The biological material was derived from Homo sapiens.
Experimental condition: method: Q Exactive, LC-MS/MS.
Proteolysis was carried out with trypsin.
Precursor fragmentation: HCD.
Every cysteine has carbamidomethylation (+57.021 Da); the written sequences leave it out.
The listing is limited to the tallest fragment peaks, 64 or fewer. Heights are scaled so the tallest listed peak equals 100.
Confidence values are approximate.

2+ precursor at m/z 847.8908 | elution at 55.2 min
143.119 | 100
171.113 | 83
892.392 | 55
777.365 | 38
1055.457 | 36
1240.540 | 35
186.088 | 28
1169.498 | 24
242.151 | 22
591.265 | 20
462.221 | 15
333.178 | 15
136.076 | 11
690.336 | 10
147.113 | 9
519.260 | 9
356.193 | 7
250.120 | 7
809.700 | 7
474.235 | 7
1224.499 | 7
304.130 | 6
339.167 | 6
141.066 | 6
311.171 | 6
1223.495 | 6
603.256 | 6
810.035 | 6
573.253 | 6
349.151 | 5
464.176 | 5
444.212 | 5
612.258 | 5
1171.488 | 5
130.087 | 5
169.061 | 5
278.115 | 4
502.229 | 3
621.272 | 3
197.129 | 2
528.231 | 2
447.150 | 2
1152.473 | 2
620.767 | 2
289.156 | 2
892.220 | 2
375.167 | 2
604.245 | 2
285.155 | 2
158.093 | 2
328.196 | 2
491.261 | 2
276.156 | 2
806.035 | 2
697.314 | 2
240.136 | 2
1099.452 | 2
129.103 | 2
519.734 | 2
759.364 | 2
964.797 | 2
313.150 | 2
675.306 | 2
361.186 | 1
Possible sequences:
  GGK[+42.0106]AVANYDSVEEGEK (toss-up, 50%)
  [+42.0106]-GGKAVANYDSVEEGEK (toss-up, 40%)
Taxon: Homo sapiens
Explained peaks, assuming the first:
143.119 imm K(ac)
171.113 int AV
892.392 y8
777.365 y7
1055.457 y9
1240.540 y11
186.088 int AN
1169.498 y10
242.151 int K[+42.0106]A
591.265 y5
462.221 y4
333.178 y3
136.076 imm Y
690.336 y6
147.113 y1
356.193 b4
250.120 int NY-CO
339.167 b4-NH3
573.253 y5-H2O
349.151 int ANY
464.176 int ANYD
444.212 y4-H2O
612.258 y11-NH3++
130.087 y1-NH3
278.115 int NY
621.272 y11++ 13C
528.231 y9++
1152.473 y10-NH3
620.767 y11++
285.155 b3
158.093 int AN-CO
276.156 y2
697.314 y13-NH3++
129.103 y1-H2O